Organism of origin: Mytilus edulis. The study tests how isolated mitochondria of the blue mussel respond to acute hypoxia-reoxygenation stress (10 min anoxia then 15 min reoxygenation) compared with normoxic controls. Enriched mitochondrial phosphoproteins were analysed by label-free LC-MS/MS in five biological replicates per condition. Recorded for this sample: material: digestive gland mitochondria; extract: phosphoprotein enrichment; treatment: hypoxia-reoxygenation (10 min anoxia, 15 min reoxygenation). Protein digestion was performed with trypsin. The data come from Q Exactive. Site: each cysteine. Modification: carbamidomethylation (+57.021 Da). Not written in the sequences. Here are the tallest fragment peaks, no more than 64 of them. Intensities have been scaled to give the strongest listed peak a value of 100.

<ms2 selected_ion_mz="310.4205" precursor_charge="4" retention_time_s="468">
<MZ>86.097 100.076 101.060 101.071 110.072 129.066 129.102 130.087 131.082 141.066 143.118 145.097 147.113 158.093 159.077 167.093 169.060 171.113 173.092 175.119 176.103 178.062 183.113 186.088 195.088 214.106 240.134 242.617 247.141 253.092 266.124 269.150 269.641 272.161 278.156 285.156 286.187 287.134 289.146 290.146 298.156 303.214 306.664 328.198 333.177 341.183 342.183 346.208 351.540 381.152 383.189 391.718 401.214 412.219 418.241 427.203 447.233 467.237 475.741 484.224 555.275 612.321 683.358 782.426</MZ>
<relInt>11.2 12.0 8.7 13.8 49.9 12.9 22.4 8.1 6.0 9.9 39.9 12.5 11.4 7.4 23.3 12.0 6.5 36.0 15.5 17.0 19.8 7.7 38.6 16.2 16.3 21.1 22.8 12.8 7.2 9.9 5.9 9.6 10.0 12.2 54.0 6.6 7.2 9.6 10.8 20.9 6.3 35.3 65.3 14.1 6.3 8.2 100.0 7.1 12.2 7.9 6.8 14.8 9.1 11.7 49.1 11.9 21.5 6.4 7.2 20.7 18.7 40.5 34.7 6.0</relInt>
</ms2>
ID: VATGQVAGHDRK
Confidence in the match: 0.99
Modified residues: none; Molecular formula: C51H87N19O17; Mass error: +0.1 ppm; Backbone bonds with an ion: 9 of 11; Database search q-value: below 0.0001; Protein match: EML1_2 (MEDL_64875, A0A8S3VAL6); Neutral mass: 1237.653 Da; Stretches of unproven order: V1-A2, G4-Q5
Labelled peaks: [(342.183, "y6^2+"), (306.664, "y5^2+"), (278.156, "y4^2+"), (110.072, "immonium H"), (418.241, "y3"), (612.321, "y5"), (143.118, "a2"), (171.113, "b2"), (303.214, "y2"), (683.358, "y6"), (159.077, "int. TG"), (129.102, "y1-H2O"), (447.233, "y8-NH3^2+"), (195.088, "int. GH"), (186.088, "int. GQ"), (173.092, "int. AT"), (391.718, "y7^2+"), (101.071, "immonium Q"), (129.066, "int. AG"), (145.097, "int. AT-CO"), (272.161, "b3"), (167.093, "int. GH-CO"), (147.113, "y1"), (269.641, "y4-NH3^2+"), (141.066, "int. TG-H2O"), (253.092, "int. HD"), (269.150, "y4-H2O^2+"), (287.134, "int. TGQ"), (401.214, "y3-NH3"), (130.087, "y1-NH3"), (381.152, "int. AGHD"), (158.093, "int. GQ-CO"), (475.741, "y9-NH3^2+"), (286.187, "y2-NH3"), (285.156, "int. GQV"), (333.177, "y6-H2O^2+"), (131.082, "int. TG-CO"), (782.426, "y7"), (266.124, "int. AGH")]